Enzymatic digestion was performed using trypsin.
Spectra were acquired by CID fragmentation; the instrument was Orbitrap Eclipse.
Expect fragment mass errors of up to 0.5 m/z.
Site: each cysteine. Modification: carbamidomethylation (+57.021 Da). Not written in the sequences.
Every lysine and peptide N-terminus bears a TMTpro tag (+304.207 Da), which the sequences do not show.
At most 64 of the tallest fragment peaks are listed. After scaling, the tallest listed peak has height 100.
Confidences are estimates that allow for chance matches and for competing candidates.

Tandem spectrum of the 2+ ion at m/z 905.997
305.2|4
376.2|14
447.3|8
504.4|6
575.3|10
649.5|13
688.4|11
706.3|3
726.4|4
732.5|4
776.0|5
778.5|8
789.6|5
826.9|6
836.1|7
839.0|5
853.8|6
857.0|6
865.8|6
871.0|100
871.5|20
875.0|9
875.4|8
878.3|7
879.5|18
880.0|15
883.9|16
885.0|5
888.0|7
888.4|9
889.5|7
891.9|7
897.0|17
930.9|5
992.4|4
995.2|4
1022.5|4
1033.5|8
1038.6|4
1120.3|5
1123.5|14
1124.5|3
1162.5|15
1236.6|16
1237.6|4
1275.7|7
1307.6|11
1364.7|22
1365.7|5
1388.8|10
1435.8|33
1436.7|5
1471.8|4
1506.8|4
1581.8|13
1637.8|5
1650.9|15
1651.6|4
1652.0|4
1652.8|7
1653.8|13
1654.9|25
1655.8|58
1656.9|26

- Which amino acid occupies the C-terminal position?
  Arginine, written R.

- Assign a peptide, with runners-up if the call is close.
  AAGALTDEELLTFR [high]

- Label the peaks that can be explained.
  1435.8 y13 | 1364.7 y12 | 897.0 precursor-H2O++ | 1236.6 y10 | 1162.5 b9 | 376.2 b1 | 1123.5 y9 | 649.5 y5 | 688.4 b5 | 1307.6 y11 | 575.3 b4 | 1388.8 b11 | 447.3 b2 | 1033.5 b8 | 778.5 y6 | 1275.7 b10 | 504.4 b3 | 789.6 b6 | 1436.7 y13 iso1 | 1365.7 y12 iso1 | 1471.8 b12-H2O | 305.2 y2-NH3 | 1237.6 y10 iso1 | 1022.5 y8 | 1124.5 y9 iso1

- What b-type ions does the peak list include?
  b1, b2, b3, b4, b5, b6, b8, b9, b10 and b11.

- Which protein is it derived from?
  Transketolase (KY5_6842, A0A291QJ74), residues 80 to 93.

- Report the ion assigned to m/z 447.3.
  The signal at m/z 447.3 is annotated b2: the first 2 residues (AA), charge 1+.